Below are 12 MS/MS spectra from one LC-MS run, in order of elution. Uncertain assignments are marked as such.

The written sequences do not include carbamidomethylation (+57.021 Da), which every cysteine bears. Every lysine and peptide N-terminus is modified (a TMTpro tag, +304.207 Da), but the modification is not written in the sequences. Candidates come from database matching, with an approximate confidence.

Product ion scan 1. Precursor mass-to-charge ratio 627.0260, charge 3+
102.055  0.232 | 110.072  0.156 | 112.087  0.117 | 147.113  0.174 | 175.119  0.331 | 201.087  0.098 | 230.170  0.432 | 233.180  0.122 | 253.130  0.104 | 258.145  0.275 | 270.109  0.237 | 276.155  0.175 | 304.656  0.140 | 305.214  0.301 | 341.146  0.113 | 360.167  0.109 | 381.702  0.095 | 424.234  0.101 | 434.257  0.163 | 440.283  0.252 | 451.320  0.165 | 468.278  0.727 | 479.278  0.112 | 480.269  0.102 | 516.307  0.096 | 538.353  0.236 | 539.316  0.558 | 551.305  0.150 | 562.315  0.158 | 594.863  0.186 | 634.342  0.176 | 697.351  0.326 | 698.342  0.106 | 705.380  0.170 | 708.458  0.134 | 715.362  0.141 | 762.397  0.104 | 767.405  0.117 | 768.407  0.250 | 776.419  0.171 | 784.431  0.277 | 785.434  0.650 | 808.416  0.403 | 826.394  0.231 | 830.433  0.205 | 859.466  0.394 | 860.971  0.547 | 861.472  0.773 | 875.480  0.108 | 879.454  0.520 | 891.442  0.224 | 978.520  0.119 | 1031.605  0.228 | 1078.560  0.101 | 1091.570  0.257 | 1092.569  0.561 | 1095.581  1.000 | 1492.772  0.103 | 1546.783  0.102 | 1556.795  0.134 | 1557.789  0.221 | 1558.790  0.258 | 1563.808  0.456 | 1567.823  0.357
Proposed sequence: EQERPPEAVSK at M+1
Conf.: 85%
Runners-up: something else 15%
Mods: only the fixed ones
Formula: C69[13C]14H138N18[15N]4O26
Taxon: Homo sapiens
Measured neutral mass: 1878.056 Da (M+1 peak)
Peak assignments: 451.32 -> y1, 538.35 -> y2, 708.46 -> y4, 1031.61 -> y7, 516.31 -> y7++, 434.26 -> b1, 562.32 -> b2, 424.23 -> b4++, 830.43 -> b4-NH3, 102.06 -> E immonium, 112.09 -> R-NH3 immonium, 305.21 -> intact tag

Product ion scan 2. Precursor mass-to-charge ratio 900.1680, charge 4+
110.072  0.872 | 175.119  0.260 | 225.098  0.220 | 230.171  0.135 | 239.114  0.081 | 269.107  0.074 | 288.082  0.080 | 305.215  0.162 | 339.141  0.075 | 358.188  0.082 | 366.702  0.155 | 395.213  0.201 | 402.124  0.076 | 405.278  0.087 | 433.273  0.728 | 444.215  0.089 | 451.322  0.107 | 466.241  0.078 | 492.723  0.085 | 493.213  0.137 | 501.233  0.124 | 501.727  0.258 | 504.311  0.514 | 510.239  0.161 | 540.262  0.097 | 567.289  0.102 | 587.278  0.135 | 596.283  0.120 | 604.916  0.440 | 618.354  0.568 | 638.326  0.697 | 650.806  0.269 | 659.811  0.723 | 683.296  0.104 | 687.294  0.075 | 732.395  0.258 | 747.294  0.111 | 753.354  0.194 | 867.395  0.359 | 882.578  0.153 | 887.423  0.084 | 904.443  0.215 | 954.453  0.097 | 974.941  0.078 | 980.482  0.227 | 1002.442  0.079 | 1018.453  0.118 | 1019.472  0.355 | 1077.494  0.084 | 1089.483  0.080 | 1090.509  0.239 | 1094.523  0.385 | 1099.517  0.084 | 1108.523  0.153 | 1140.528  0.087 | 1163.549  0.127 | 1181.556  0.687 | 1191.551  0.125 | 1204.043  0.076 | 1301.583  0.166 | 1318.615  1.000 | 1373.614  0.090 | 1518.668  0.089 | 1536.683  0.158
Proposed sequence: QANNGDDATAGLTHMM(+15.99)IW(+31.99)HSNLNDATYQR
Conf.: 50%
Runners-up: QANNGDDATAGLTHM(+15.99)MIW(+31.99)HSNLNDATYQR 40%
Taxon: Influenza A
Measured neutral mass: 3596.643 Da
Peak assignments for the first candidate: 175.12 -> y1, 466.24 -> y3, 567.29 -> y4, 638.33 -> y5, 753.35 -> y6, 867.40 -> y7, 980.48 -> y8, 1094.52 -> y9, 1181.56 -> y10, 1318.62 -> y11, 659.81 -> y11++, 1536.68 -> y12, 1204.04 -> y20++, 433.27 -> b1, 504.31 -> b2, 618.35 -> b3, 732.40 -> b4, 904.44 -> b6, 1019.47 -> b7, 1090.51 -> b8, 1191.55 -> b9, 974.94 -> b16++, 1140.53 -> b18++, 1077.49 -> y9-NH3, 1163.55 -> y10-H2O, 650.81 -> y11-H2O++, 1518.67 -> y12-H2O, 887.42 -> b6-NH3, 1002.44 -> b7-NH3, 405.28 -> a1, 225.10 -> internal HS, 239.11 -> internal TH, 269.11 -> internal HM, 288.08 -> internal GDD, 339.14 -> internal HSN, 402.12 -> internal NGDD, 110.07 -> H immonium, 305.22 -> intact tag

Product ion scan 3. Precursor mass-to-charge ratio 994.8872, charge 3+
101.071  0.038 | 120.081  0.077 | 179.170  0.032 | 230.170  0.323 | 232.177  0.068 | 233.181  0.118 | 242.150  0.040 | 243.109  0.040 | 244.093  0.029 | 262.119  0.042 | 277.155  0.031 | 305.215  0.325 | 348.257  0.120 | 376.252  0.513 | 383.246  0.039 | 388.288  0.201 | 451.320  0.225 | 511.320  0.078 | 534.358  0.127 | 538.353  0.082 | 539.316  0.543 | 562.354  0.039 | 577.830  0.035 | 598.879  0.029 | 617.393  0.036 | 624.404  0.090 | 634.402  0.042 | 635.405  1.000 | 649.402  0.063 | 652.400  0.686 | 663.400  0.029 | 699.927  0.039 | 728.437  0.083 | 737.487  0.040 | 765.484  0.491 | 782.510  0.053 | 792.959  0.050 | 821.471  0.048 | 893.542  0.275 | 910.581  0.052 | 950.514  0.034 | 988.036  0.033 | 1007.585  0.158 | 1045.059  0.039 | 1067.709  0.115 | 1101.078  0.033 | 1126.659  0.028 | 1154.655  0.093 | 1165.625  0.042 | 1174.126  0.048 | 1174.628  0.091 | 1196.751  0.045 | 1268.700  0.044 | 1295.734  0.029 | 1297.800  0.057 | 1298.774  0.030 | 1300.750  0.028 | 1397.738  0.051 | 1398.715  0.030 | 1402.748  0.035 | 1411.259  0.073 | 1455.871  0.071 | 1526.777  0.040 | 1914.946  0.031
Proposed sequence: AYLLQNFNEEGTTEKPSK at M+1
Conf.: 99%
Runners-up: n/a
Mods: only the fixed ones
Formula: C115[13C]21H216N26[15N]6O41
Taxon: Homo sapiens
Measured neutral mass: 2981.640 Da (M+1 peak)
Peak assignments: 451.32 -> y1, 538.35 -> y2, 635.41 -> y3, 1067.71 -> y4, 534.36 -> y4++, 1196.75 -> y5, 598.88 -> y5++, 1297.80 -> y6, 649.40 -> y6++, 699.93 -> y7++, 1455.87 -> y8, 728.44 -> y8++, 792.96 -> y9++, 988.04 -> y12++, 1045.06 -> y13++, 1165.63 -> y15++, 376.25 -> b1, 539.32 -> b2, 652.40 -> b3, 765.48 -> b4, 893.54 -> b5, 1007.59 -> b6, 1154.66 -> b7, 1268.70 -> b8, 1397.74 -> b9, 1526.78 -> b10, 1914.95 -> b14, 1174.13 -> b15++, 617.39 -> y3-H2O, 348.26 -> a1, 511.32 -> a2, 624.40 -> a3, 737.49 -> a4, 1126.66 -> a7, 242.15 -> internal LQ, 243.11 -> internal QN, 244.09 -> internal NE, 262.12 -> internal NF, 277.16 -> internal YL, 562.35 -> internal EK, 663.40 -> internal TEK, 101.07 -> Q immonium, 120.08 -> F immonium, 305.22 -> intact tag, 1174.63 -> b15++ iso1

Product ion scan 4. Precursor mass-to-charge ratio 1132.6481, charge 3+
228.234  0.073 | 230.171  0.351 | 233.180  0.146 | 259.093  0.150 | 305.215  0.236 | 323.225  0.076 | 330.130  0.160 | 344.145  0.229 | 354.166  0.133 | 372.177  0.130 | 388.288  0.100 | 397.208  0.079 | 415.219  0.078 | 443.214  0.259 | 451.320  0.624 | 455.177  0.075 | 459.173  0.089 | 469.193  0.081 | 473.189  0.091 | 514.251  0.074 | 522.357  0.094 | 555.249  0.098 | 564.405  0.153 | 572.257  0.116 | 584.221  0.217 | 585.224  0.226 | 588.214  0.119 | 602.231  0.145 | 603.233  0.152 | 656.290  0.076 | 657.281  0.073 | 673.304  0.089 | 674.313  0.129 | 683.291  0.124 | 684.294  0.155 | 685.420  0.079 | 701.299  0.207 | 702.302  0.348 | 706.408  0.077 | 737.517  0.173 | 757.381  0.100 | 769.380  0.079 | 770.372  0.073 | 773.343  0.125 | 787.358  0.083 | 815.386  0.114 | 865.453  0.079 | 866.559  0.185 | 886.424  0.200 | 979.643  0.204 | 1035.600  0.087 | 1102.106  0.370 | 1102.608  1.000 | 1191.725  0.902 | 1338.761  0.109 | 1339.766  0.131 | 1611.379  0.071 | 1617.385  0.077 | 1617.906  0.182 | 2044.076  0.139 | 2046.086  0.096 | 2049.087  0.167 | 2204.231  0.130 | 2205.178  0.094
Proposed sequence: KELPDPSQRPLGEPSAGLGEYLK at M+2
Conf.: 90%
Runners-up: n/a
Mods: only the fixed ones
Formula: C134[13C]21H252N32[15N]6O45
Taxon: Homo sapiens
Measured neutral mass: 3394.922 Da (M+2 peak)
Peak assignments: 451.32 -> y1, 564.41 -> y2, 1338.76 -> y10, 1102.11 -> y18++, 737.52 -> b1, 866.56 -> b2, 979.64 -> b3, 1191.73 -> b5, 397.21 -> internal PLGE, 305.22 -> intact tag, 1102.61 -> y18++ iso1, 1339.77 -> y10 iso1

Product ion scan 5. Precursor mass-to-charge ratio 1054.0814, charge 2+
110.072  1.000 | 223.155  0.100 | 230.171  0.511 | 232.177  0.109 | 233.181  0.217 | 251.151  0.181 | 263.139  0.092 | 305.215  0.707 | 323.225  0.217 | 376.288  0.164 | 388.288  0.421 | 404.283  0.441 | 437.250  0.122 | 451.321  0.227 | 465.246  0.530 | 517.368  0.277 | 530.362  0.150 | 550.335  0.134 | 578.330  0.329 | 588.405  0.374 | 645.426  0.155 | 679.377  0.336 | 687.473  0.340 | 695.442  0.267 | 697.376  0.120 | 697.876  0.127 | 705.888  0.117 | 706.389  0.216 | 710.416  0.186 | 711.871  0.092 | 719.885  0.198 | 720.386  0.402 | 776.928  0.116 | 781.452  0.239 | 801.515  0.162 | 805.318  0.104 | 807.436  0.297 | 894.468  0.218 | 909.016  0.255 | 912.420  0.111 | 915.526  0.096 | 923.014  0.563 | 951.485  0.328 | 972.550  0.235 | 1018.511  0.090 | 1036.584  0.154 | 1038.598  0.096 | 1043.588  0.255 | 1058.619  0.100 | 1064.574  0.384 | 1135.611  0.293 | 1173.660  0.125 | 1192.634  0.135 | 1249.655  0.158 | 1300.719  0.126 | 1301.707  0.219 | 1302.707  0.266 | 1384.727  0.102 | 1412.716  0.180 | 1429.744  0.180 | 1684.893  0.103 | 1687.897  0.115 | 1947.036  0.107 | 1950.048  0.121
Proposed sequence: CLTQSGIAGGYKPF
Conf.: 99%
Runners-up: n/a
Mods: only the fixed ones
Formula: C83[13C]14H153N19[15N]4O26S
Taxon: Homo sapiens
Measured neutral mass: 2106.148 Da
Peak assignments: 263.14 -> y2, 695.44 -> y3, 915.53 -> y5, 972.55 -> y6, 1043.59 -> y7, 1300.72 -> y10, 465.25 -> b1, 578.33 -> b2, 679.38 -> b3, 807.44 -> b4, 894.47 -> b5, 951.49 -> b6, 1064.57 -> b7, 1135.61 -> b8, 1192.63 -> b9, 1249.66 -> b10, 1412.72 -> b11, 923.01 -> b12++, 705.89 -> y11-H2O++, 437.25 -> a1, 550.34 -> a2, 1036.58 -> a7, 1384.73 -> a11, 710.42 -> internal GGYK, 305.22 -> intact tag

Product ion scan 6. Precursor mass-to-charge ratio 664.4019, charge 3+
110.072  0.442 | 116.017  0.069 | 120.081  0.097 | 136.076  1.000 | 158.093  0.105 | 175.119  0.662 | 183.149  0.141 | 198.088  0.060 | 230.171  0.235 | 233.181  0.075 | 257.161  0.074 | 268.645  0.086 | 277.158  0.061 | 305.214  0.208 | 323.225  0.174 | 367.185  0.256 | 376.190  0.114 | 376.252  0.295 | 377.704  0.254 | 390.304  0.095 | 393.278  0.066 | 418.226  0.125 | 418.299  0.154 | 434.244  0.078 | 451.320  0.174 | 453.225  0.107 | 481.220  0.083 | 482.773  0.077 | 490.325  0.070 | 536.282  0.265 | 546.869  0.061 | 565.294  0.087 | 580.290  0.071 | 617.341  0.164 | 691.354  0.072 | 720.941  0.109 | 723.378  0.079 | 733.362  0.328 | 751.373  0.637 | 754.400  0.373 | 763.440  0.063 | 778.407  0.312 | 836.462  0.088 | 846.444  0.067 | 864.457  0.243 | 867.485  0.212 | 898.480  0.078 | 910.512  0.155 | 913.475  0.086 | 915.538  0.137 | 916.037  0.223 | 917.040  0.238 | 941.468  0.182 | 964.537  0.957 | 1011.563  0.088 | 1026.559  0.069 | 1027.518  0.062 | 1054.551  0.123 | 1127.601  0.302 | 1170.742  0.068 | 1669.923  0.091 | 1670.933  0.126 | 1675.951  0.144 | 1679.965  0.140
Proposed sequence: LKELYGQVLYR at M+1
Conf.: 50%
Runners-up: something else 50%
Measured neutral mass: 1990.184 Da (M+1 peak)
Peak assignments: 175.12 -> y1, 898.48 -> y7, 1011.56 -> y8, 418.30 -> b1, 490.33 -> b3++, 546.87 -> b4++, 720.94 -> b7++, 158.09 -> y1-NH3, 434.24 -> y3-NH3, 390.30 -> a1, 136.08 -> Y immonium, 305.21 -> intact tag

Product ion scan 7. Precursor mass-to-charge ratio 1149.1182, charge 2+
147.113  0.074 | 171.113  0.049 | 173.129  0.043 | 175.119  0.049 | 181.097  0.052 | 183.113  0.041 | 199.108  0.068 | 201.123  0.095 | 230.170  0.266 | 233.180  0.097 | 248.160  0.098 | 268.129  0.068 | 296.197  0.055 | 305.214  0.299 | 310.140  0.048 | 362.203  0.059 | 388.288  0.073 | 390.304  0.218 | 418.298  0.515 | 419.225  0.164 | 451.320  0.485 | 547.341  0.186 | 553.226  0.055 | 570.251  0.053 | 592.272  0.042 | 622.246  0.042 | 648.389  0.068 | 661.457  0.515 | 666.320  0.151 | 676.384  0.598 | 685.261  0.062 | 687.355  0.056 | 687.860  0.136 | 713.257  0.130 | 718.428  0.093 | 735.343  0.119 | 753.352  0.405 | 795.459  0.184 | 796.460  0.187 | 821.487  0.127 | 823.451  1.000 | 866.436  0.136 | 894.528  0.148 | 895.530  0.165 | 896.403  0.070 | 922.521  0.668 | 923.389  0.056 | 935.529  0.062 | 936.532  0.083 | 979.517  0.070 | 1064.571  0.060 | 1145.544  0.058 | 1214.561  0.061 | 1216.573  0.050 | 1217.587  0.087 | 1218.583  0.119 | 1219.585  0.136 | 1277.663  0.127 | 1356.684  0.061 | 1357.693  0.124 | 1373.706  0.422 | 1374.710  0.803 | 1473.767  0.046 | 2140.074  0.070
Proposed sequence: IEEFVPPDENCPLK at M+2
Conf.: 99%
Runners-up: n/a
Mods: only the fixed ones
Formula: C91[13C]14H165N19[15N]4O31S
Taxon: Homo sapiens
Measured neutral mass: 2296.222 Da (M+2 peak)
Peak assignments: 451.32 -> y1, 661.46 -> y3, 821.49 -> y4, 935.53 -> y5, 1064.57 -> y6, 1373.71 -> y9, 687.36 -> y9++, 418.30 -> b1, 547.34 -> b2, 676.38 -> b3, 823.45 -> b4, 922.52 -> b5, 1356.68 -> y9-NH3, 866.44 -> y12-NH3++, 390.30 -> a1, 648.39 -> a3, 795.46 -> a4, 894.53 -> a5, 310.14 -> internal PPD, 553.23 -> internal PPDEN, 713.26 -> internal PPDENC, 305.21 -> intact tag, 687.86 -> y9++ iso1, 796.46 -> a4 iso1, 895.53 -> a5 iso1, 936.53 -> y5 iso1, 1357.69 -> y9-NH3 iso1, 1374.71 -> y9 iso1

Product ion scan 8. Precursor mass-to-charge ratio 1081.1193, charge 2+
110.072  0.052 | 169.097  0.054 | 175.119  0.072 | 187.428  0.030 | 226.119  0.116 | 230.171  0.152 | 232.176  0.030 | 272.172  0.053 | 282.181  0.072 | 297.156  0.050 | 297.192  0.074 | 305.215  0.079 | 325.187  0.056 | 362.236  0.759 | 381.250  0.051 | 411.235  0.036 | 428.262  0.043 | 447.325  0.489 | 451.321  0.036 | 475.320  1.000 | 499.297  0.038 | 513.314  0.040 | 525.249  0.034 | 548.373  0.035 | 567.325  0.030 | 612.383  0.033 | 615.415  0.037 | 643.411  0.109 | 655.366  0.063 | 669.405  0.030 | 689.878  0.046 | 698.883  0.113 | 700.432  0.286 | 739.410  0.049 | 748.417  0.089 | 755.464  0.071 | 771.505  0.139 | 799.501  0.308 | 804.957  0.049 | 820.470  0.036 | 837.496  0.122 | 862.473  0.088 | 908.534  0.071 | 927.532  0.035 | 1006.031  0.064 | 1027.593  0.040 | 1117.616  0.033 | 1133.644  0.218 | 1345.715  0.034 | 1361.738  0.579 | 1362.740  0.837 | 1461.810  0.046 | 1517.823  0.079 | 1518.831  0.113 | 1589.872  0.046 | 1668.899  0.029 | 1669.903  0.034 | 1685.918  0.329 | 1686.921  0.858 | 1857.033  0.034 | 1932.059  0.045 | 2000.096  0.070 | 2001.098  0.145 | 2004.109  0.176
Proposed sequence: GIPAGVPMPQAPAGLAGPVR at M+1
Conf.: 99%
Runners-up: n/a
Mods: only the fixed ones
Formula: C91[13C]7H163N25[15N]2O25S
Taxon: Homo sapiens
Measured neutral mass: 2160.224 Da (M+1 peak)
Peak assignments: 175.12 -> y1, 428.26 -> y4, 499.30 -> y5, 612.38 -> y6, 669.41 -> y7, 837.50 -> y9, 908.53 -> y10, 1133.64 -> y12, 567.33 -> y12++, 1361.74 -> y14, 1517.82 -> y16, 1685.92 -> y18, 362.24 -> b1, 475.32 -> b2, 643.41 -> b4, 700.43 -> b5, 799.50 -> b6, 1027.59 -> b8, 411.24 -> y4-NH3, 820.47 -> y9-NH3, 1668.90 -> y18-NH3, 447.33 -> a2, 615.42 -> a4, 771.51 -> a6, 169.10 -> internal PA, 226.12 -> internal PQ, 282.18 -> internal IPA, 297.16 -> internal PQA, 325.19 -> internal PAGV, 525.25 -> internal PMPQA, 305.22 -> intact tag, 1362.74 -> y14 iso1, 1518.83 -> y16 iso1, 1669.90 -> y18-NH3 iso1, 1686.92 -> y18 iso1

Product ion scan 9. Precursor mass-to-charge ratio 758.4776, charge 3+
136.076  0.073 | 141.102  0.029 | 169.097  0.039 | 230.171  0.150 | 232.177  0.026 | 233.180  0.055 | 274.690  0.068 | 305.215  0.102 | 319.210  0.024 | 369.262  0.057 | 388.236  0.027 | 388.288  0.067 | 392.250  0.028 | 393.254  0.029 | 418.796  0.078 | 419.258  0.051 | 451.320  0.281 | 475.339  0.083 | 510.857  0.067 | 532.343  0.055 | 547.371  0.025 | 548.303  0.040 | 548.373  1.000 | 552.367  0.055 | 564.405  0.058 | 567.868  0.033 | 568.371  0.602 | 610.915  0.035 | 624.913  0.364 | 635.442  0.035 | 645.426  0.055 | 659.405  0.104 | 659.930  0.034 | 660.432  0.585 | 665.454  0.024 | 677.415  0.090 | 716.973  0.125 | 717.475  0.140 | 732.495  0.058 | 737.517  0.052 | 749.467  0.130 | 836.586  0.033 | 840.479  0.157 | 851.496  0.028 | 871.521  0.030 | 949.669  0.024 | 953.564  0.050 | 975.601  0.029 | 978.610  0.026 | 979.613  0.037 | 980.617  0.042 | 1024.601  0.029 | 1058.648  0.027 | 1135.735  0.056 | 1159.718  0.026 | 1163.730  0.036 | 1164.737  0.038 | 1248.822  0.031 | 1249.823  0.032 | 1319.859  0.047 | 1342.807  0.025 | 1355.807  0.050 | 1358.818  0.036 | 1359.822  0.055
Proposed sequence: KVLADLAIYEPK at M+1
Conf.: 99%
Runners-up: n/a
Mods: only the fixed ones
Formula: C88[13C]21H181N17[15N]6O27
Taxon: Homo sapiens
Measured neutral mass: 2272.411 Da (M+1 peak)
Peak assignments: 451.32 -> y1, 548.37 -> y2, 274.69 -> y2++, 677.42 -> y3, 840.48 -> y4, 953.56 -> y5, 1024.60 -> y6, 737.52 -> b1, 369.26 -> b1++, 836.59 -> b2, 418.80 -> b2++, 949.67 -> b3, 475.34 -> b3++, 510.86 -> b4++, 1135.74 -> b5, 568.37 -> b5++, 1248.82 -> b6, 624.91 -> b6++, 1319.86 -> b7, 660.43 -> b7++, 716.97 -> b8++, 659.41 -> y3-H2O, 136.08 -> Y immonium, 305.22 -> intact tag, 717.48 -> b8++ iso1, 1249.82 -> b6 iso1

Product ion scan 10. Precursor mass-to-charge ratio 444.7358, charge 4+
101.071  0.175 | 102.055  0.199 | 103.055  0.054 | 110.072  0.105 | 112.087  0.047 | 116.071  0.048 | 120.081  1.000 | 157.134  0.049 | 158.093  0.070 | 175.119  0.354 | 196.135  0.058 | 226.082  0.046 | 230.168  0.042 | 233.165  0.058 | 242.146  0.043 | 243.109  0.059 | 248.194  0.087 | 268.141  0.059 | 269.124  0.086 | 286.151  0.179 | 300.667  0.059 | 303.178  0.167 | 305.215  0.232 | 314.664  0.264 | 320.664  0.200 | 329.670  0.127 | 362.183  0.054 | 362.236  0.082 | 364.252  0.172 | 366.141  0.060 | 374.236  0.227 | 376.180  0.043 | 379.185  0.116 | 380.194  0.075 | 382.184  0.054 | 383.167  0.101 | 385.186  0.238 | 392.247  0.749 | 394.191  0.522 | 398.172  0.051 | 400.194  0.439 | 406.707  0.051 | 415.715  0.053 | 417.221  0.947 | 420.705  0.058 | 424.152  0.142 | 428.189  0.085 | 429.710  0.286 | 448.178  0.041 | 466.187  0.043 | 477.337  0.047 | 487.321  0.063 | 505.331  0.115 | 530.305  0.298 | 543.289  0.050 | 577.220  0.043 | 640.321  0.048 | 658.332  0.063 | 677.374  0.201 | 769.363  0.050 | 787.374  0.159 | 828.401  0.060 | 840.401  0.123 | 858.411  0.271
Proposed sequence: SLEEAIQFINQR plus an aluminium ion in place of three protons (+23.958 Da), site not determined
Conf.: 90%
Runners-up: n/a
Taxon: Homo sapiens
Measured neutral mass: 1774.914 Da
Peak assignments: 175.12 -> y1, 303.18 -> y2, 417.22 -> y3, 530.31 -> y4, 677.37 -> y5, 392.25 -> b1, 505.33 -> b2, 658.33 -> b3, 787.37 -> b4, 858.41 -> b5, 158.09 -> y1-NH3, 286.15 -> y2-NH3, 400.19 -> y3-NH3, 487.32 -> b2-H2O, 640.32 -> b3-H2O, 769.36 -> b4-H2O, 840.40 -> b5-H2O, 364.25 -> a1, 477.34 -> a2, 243.11 -> internal NQ, 101.07 -> Q immonium, 102.06 -> E immonium, 112.09 -> R-NH3 immonium, 120.08 -> F immonium, 305.22 -> intact tag

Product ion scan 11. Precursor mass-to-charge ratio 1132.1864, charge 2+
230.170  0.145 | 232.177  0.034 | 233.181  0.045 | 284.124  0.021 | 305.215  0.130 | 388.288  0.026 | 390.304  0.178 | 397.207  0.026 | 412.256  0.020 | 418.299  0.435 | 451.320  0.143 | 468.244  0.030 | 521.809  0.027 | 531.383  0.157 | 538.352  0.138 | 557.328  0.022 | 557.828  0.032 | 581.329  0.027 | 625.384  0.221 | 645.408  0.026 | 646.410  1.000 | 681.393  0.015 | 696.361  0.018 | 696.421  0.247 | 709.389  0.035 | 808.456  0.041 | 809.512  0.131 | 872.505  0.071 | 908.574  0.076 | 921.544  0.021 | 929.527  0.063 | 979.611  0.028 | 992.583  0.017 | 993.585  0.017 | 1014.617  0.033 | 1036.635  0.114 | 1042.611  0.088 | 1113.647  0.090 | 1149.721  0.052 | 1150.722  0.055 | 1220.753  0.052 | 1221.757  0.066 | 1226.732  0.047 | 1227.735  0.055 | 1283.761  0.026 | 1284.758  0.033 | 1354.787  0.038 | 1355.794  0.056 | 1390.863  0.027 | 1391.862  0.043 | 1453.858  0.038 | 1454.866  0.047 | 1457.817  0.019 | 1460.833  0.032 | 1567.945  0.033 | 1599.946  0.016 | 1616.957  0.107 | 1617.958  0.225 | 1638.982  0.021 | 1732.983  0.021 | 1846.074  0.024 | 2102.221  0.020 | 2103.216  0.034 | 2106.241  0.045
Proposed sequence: ILDPEGLALGAVIASSK at M+1
Conf.: 99%
Runners-up: n/a
Mods: only the fixed ones
Formula: C90[13C]14H178N20[15N]4O30
Taxon: Homo sapiens
Measured neutral mass: 2262.358 Da (M+1 peak)
Peak assignments: 451.32 -> y1, 538.35 -> y2, 625.38 -> y3, 696.42 -> y4, 809.51 -> y5, 908.57 -> y6, 979.61 -> y7, 1036.64 -> y8, 1149.72 -> y9, 1220.75 -> y10, 1390.86 -> y12, 1616.96 -> y14, 418.30 -> b1, 531.38 -> b2, 646.41 -> b3, 872.51 -> b5, 929.53 -> b6, 1042.61 -> b7, 1113.65 -> b8, 1226.73 -> b9, 1283.76 -> b10, 1354.79 -> b11, 1453.86 -> b12, 390.30 -> a1, 1014.62 -> a7, 284.12 -> internal PEG, 397.21 -> internal PEGL, 468.24 -> internal PEGLA, 581.33 -> internal PEGLAL, 305.22 -> intact tag, 1150.72 -> y9 iso1, 1221.76 -> y10 iso1, 1227.74 -> b9 iso1, 1284.76 -> b10 iso1, 1355.79 -> b11 iso1, 1391.86 -> y12 iso1, 1454.87 -> b12 iso1, 1617.96 -> y14 iso1

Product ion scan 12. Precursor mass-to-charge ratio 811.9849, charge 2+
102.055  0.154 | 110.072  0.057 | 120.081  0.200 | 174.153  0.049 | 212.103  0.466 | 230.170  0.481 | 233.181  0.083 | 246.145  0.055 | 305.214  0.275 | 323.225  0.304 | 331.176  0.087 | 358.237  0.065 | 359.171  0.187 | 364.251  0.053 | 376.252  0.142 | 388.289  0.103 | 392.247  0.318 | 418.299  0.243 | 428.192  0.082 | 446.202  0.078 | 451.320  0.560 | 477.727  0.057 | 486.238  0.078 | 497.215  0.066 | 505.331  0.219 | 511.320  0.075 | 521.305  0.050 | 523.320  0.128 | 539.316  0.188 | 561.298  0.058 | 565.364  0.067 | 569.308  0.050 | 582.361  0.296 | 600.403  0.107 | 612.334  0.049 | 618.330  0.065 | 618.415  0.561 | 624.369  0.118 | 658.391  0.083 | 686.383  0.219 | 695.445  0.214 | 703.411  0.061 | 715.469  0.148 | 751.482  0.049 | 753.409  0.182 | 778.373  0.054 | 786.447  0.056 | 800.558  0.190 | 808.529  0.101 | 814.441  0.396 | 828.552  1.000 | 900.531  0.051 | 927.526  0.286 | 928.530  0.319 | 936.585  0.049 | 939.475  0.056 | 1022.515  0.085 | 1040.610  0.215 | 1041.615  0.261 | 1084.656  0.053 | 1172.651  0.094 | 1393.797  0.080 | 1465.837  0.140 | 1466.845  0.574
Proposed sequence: SFFQLLMK at M+1
Conf.: 99%
Runners-up: n/a
Mods: only the fixed ones
Formula: C65[13C]14H126N12[15N]4O17S
Taxon: Homo sapiens
Measured neutral mass: 1621.955 Da (M+1 peak)
Peak assignments: 451.32 -> y1, 582.36 -> y2, 695.45 -> y3, 808.53 -> y4, 936.59 -> y5, 392.25 -> b1, 539.32 -> b2, 686.38 -> b3, 814.44 -> b4, 927.53 -> b5, 1040.61 -> b6, 521.31 -> b2-H2O, 364.25 -> a1, 511.32 -> a2, 658.39 -> a3, 786.45 -> a4, 120.08 -> F immonium, 305.21 -> intact tag, 928.53 -> b5 iso1, 1041.62 -> b6 iso1

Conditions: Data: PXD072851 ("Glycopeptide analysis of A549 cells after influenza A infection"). Cells lysed in strong lysis buffer, trypsin digestion, TMT labelling, glycopeptide enrichment with phenylboronic acid beads (glyco proteome), off-line pre-fractionation, nano-LC-MS/MS on Orbitrap (Q Exactive Plus / Exploris 480). Conditions of this sample: organism: Homo sapiens; influenza A virus; strain: A549; material: cells; fraction: F14. The sample was digested using trypsin. Fragmentation method: HCD.